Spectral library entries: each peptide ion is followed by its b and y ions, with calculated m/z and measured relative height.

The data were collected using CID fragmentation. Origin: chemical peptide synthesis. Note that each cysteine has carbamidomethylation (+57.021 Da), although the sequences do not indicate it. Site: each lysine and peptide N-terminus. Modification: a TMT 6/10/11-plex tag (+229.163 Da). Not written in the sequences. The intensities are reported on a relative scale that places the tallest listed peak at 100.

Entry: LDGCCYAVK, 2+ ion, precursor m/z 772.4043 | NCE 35
343.2543 13 b1
376.2757 50 y1
458.2812 70 b2
475.3441 18 y2
515.3027 5 b3
546.3813 17 y3
675.3333 8 b4
709.4446 15 y4
835.3640 11 b5
869.4752 12 y5
998.4273 18 b6
1029.5059 7 y6
1069.4645 37 b7
1086.5273 100 y7
1168.5328 48 b8
1201.5543 33 y8

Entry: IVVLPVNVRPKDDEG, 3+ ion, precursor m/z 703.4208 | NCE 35
343.2543 24 b1
442.3227 20 b2
541.3911 28 b3
572.8116 12 y8^2
610.4080 20 b9^2
629.8331 4 y9^2
654.4752 48 b4
679.3673 32 y10^2
727.8937 36 y11^2
784.4357 24 y12^2
833.9699 20 y13^2
850.5963 8 b6
883.5042 100 y14^2
889.4465 32 y6
964.6393 8 b7
1454.7800 12 y11

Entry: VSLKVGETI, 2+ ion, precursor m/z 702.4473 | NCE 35
329.2386 12 b1
416.2707 7 b2
443.8099 29 b4^2
493.3441 24 b5^2
521.8549 15 b6^2
529.3547 5 b3
586.3762 100 b7^2
636.9000 29 b8^2
875.5400 10 y6
886.6126 5 b4
985.6810 2 b5
988.6240 6 y7
1042.7025 1 b6
1075.6560 29 y8
1171.7451 2 b7

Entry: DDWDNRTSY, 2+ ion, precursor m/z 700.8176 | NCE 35
345.1971 10 b1
460.2241 38 b2
516.2408 8 b6^2
526.2620 2 y4
528.7227 2 y8^2
566.7646 3 b7^2
610.2807 15 b8^2
640.3049 89 y5
646.3034 4 b3
755.3318 2 y6
761.3303 100 b4
875.3733 4 b5
941.4112 32 y7
1056.4381 10 y8

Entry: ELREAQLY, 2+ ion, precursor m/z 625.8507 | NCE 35
182.0812 2 y1
295.1652 7 y2
359.2128 14 b1
379.2239 12 b4^2
414.7425 6 b5^2
423.2238 6 y3
472.2969 9 b2
478.7718 100 b6^2
535.3138 99 b7^2
757.4406 4 b4
779.4046 4 y6
828.4777 5 b5
892.4887 29 y7
956.5363 20 b6
1069.6204 5 b7